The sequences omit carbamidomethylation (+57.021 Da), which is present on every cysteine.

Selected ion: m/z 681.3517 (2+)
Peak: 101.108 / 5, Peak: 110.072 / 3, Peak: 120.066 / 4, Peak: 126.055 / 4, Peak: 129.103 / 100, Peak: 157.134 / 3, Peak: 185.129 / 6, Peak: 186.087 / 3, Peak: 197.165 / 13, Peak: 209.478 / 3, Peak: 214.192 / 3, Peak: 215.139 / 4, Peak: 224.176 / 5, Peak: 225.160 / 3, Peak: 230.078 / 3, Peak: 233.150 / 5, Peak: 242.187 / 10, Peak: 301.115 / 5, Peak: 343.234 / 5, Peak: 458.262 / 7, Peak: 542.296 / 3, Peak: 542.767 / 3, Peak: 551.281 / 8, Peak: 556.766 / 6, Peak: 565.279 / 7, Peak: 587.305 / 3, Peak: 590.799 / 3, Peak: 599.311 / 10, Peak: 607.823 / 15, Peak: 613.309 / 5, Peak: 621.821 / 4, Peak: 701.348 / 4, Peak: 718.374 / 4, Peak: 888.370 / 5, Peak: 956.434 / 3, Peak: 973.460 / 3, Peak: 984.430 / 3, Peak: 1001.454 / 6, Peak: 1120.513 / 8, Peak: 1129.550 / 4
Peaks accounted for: a1 at 101.108, y1 at 120.066, a2 at 214.192, y2-H2O at 215.139, b2-H2O at 224.176, b2-NH3 at 225.160, y2 at 233.150, b2 at 242.187, internal DNA at 301.115, b3 at 343.234, b4 at 458.262, b10-NH3++ at 556.766, b10++ at 565.279, b5 at 587.305, b11-NH3++ at 613.309, b11++ at 621.821, b6 at 701.348, y9-H2O at 1001.454, y10 at 1120.513, b10 at 1129.550
Best match: KITDENKDNALT
Conf.: very strong, 99%
PTMs: none
Molecular formula: C56H96N16O23
Matched intensity: 34%
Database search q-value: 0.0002
Precursor neutral mass: 1360.689 Da
Residues whose order the peaks leave open: K1-I2, K7-A10

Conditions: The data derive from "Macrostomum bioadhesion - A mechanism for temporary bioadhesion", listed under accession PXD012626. The biological source of the sample is Macrostomum lignano. Sample details: strain: DV1; material: tail tissue; extract: deglycosylated. Protease for the digest: Lys-N. Instrument: Q Exactive (fragmentation by HCD).